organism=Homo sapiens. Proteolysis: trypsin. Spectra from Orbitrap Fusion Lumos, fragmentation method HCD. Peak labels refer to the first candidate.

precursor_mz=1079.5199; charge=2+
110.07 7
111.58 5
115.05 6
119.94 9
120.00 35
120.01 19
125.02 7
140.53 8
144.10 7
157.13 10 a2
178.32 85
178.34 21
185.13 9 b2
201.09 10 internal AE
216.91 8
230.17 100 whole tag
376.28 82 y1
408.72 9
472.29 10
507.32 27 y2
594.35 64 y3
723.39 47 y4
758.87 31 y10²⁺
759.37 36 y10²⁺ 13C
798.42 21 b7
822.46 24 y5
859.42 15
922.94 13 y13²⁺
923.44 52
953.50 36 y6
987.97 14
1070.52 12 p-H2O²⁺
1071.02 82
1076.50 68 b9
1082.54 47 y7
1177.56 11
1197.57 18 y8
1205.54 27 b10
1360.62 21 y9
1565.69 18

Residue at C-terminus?
Lysine, written K.

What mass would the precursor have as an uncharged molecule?
Evaluating 2 × (m/z − 1.00728) gives 2157.025 Da.

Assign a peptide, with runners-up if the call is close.
  LAEQAERYDEMVESMK(tmt) | secure